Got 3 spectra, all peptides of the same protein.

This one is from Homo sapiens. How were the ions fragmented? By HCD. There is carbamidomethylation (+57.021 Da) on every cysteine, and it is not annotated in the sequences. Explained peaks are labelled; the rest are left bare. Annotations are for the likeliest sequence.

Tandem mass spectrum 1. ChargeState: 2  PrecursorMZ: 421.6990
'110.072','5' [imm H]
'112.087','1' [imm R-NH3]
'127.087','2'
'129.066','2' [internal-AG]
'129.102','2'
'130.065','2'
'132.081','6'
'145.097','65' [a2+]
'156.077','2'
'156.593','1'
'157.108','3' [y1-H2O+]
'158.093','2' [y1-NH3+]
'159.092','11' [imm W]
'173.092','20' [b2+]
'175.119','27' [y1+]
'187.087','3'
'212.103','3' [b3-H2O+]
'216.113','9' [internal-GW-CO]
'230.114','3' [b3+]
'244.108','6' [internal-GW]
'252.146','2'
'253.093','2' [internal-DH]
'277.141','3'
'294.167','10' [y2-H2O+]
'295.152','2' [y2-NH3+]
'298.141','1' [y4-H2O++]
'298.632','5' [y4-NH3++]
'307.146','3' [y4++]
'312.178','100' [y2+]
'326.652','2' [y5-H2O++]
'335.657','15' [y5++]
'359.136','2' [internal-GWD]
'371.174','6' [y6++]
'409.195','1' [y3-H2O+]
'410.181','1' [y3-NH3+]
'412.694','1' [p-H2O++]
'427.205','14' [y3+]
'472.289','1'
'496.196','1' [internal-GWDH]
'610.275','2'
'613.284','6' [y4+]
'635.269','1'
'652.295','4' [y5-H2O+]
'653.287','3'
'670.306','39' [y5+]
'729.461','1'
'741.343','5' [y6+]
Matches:
- TAGWDHR: 0.99

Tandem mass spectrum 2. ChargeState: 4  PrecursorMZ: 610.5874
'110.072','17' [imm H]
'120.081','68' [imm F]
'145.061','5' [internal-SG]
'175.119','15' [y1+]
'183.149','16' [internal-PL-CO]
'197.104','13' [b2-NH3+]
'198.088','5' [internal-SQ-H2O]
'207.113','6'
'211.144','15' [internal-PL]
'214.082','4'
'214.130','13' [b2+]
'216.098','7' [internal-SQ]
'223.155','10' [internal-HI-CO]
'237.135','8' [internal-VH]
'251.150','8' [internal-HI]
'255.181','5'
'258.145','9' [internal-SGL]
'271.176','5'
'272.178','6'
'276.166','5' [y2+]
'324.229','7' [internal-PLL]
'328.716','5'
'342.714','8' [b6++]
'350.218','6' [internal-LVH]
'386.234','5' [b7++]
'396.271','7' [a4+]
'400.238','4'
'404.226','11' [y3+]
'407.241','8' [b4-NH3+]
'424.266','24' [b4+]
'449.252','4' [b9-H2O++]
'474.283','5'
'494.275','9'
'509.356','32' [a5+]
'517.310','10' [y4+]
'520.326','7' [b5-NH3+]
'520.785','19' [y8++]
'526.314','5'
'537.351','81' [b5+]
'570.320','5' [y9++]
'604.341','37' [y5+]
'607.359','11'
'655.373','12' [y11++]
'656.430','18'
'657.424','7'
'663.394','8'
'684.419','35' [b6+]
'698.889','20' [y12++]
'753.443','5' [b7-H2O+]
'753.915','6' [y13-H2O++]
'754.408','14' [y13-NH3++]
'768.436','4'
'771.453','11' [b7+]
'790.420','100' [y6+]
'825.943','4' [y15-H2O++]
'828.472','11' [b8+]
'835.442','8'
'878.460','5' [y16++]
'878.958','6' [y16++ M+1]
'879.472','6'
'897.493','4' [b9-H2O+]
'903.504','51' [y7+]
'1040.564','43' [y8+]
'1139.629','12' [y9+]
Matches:
- GRPLLFSGSQSGLVHIWSLQTR: 0.99

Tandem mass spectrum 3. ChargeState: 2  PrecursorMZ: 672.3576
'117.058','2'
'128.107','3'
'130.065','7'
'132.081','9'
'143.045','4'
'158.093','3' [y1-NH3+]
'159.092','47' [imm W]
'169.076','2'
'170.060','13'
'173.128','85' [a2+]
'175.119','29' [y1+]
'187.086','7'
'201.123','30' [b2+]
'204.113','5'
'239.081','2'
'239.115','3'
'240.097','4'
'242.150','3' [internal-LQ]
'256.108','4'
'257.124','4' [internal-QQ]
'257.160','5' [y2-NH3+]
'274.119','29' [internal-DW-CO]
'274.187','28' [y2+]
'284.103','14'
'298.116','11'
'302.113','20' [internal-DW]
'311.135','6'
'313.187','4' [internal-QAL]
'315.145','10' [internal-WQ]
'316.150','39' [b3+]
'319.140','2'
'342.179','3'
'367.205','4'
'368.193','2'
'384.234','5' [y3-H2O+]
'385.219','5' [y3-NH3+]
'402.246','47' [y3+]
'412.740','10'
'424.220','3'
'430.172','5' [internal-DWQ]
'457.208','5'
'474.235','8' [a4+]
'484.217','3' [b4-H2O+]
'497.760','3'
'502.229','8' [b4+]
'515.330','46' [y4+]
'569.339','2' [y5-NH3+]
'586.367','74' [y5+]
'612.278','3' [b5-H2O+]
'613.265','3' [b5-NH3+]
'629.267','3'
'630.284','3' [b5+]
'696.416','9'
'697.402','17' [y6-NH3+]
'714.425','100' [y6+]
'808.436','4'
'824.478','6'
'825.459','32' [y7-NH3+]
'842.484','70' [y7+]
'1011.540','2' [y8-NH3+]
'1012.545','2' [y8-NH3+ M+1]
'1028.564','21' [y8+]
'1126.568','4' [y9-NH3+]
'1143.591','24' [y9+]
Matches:
- SLDWQQALQVR: 0.99

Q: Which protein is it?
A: Guanine nucleotide-binding protein subunit beta-like protein 1 (GNB1L, Q9BYB4).

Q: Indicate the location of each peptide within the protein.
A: GRPLLFSGSQSGLVHIWSLQTR (36-57), SLDWQQALQVR (236-246), TAGWDHR (270-276).

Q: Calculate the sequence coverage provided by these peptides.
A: 12% of the protein: 40 of 327 residues.